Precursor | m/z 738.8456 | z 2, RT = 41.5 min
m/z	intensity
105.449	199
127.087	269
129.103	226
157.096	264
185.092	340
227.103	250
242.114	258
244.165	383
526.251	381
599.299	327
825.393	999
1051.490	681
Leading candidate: GPSPSPEPEPEEPK
P(correct): 0.90
PTMs: none
Molecular formula: C64H97N15O25
Theoretical neutral mass: 1475.6780 Da
Share of listed intensity explained: 96%
Bonds covered: 5 of 13
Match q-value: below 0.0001
Measured neutral mass: 1475.677 Da
Ions assigned:
ion	m/z
y7	825.393
y9	1051.490
y2	244.165
y9 2+	526.251
internal-PS	185.092
y5	599.299
a2	127.087
internal-PS-CO	157.096
b3	242.114
internal-PE	227.103
y1-H2O	129.103

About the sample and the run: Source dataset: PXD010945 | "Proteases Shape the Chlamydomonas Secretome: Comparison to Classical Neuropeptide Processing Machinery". The sample derives from Chlamydomonas reinhardtii. Recorded for this sample: material: soluble secretome of mating gametes; extract: SDS-PAGE gel slice, tryptic digest. Proteins were proteolysed with trypsin. The instrument in this experiment was Orbitrap Fusion.